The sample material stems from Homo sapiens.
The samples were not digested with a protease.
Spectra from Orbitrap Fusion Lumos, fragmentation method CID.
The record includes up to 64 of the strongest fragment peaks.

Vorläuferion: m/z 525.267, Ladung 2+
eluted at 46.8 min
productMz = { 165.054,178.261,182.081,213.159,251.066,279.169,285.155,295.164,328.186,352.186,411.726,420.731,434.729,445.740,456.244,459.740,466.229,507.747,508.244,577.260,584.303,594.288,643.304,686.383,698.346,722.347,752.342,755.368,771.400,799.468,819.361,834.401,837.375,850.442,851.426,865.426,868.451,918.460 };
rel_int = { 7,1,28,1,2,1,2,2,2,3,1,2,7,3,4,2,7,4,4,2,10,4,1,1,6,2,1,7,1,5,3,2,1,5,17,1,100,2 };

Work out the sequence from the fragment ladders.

For precursor m/z 525.267 and charge 2+: neutral mass 1048.519 Da.

y ions read from the C-terminal end; the starting point is water plus a proton (19.018):
y1 182.081: +163.063 = Y
y2 295.164: +113.083 = L/I
y3 352.186: +57.022 = G
y4 466.229: +114.043 = N
y5 594.288: +128.059 = Q
y6 722.347: +128.059 = Q
y7 837.375: +115.028 = D
Going from the last y ion to the whole peptide (MH+): 212.15 = tentatively L/I + V, order unknown

b fragments, read from the N-terminus, starting with one proton (1.007):
b2 213.159: +212.152 = tentatively L/I + V, order unknown
b3 328.186: +115.027 = D
b4 456.244: +128.058 = Q
b5 584.303: +128.059 = Q
b6 698.346: +114.043 = N
b7 755.368: +57.022 = G
b8 868.451: +113.083 = L/I
Last b -> MH+ - H2O (whole peptide): 163.07 = Y

Combined: [212.152]DQQNGLY. These steps give only the mass of each gap. Read L as L or I.

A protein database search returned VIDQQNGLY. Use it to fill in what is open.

212.152 = VI (calculated 212.152)
Whole peptide: calculated 1048.519 Da, measured 1048.519.

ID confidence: near certain, 99%
Matched peaks: y1 = 182.081 | y2 = 295.164 | y3 = 352.186 | y4 = 466.229 | y5 = 594.288 | y6 = 722.347 | y7 = 837.375 | b2 = 213.159 | b3 = 328.186 | b4 = 456.244 | b5 = 584.303 | b6 = 698.346 | b7 = 755.368 | b8 = 868.451 | y5-NH3 = 577.260 | y7-H2O = 819.361 | b8-H2O = 850.442 | b8-NH3 = 851.426 | internal NGL = 285.155